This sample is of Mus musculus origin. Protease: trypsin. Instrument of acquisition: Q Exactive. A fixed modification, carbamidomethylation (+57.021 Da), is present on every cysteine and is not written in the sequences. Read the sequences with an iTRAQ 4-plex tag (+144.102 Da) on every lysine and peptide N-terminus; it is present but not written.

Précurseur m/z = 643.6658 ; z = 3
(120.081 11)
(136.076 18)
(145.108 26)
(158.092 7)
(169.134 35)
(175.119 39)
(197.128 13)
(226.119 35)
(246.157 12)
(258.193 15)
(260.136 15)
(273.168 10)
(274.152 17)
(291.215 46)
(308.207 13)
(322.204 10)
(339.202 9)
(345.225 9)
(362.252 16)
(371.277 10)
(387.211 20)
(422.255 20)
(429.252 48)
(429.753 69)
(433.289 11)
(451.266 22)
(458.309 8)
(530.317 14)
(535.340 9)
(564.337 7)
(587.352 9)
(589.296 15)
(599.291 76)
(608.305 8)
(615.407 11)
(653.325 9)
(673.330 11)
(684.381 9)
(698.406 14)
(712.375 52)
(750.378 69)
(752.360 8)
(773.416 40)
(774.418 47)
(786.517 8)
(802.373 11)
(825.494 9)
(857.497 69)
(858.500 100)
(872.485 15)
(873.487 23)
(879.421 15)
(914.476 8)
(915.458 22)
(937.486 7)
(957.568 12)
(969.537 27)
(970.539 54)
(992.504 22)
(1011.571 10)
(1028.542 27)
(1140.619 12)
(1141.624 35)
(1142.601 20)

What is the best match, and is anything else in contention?
QNPDIPQLEPSDYLR
Estimated probability: 0.99
Next best: none in contention

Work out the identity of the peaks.
175.119 is y1; 451.266 is y3; 653.325 is y5; 750.378 is y6; 879.421 is y7; 992.504 is y8; 273.168 is b1; 387.211 is b2; 599.291 is b4; 712.375 is b5; 937.486 is b7; 158.092 is y1-NH3; 684.381 is a5; 339.202 is int(IPQ); 136.076 is imm. Y; 145.108 is tag ion

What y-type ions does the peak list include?
y1, y3, y5, y6, y7 and y8.